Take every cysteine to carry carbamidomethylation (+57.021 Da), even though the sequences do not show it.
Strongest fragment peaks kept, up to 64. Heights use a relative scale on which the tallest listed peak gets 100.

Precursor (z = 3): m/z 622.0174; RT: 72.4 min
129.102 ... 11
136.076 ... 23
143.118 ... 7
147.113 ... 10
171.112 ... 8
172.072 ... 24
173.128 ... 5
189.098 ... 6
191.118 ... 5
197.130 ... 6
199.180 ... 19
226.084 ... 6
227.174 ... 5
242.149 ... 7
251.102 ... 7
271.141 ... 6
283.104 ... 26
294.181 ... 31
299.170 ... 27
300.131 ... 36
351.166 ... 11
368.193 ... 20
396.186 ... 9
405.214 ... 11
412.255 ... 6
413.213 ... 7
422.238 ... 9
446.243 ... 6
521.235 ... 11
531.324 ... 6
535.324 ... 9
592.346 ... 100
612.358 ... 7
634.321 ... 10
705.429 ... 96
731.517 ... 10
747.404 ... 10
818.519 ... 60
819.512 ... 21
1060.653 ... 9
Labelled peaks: 129.102 = y(1)-H2O, 136.076 = immonium Y, 143.118 = internal-LG-CO, 147.113 = y(1), 171.112 = internal-LG, 172.072 = b(2), 199.180 = internal-LI-CO, 227.174 = internal-LI, 242.149 = internal-QL, 283.104 = b(3)-NH3, 294.181 = y(2), 299.170 = internal-GLQ, 300.131 = b(3), 396.186 = b(4)-NH3, 405.214 = y(3)-NH3, 412.255 = internal-LGLQ, 413.213 = b(4), 422.238 = y(3), 446.243 = internal-GLQF, 521.235 = internal-DYK[GG], 535.324 = y(4), 592.346 = y(5), 612.358 = y(9)++, 634.321 = internal-IDYK[GG], 705.429 = y(6), 818.519 = y(7), 1060.653 = y(8)
First choice: GNQLIDYK[GG]ILGLQFK
How sure: 99%
Calculated monoisotopic mass: 1863.0254 Da | Precursor error: +2.6 ppm | Bonds covered: 12 of 14 | Protein: Neutrophil cytosol factor 2 (Ncf2, O70145) | Stretches of unproven order: G1-N2, I5-D6

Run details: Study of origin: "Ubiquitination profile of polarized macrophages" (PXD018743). The sample is from Mus musculus. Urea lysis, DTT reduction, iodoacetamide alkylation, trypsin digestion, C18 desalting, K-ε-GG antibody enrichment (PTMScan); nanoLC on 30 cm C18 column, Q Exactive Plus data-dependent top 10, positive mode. The sample: material: macrophages; treatment: vehicle (PBS); extract: K-ε-GG ubiquitin remnant peptide enrichment. The digesting enzyme was trypsin. Fragmented using HCD.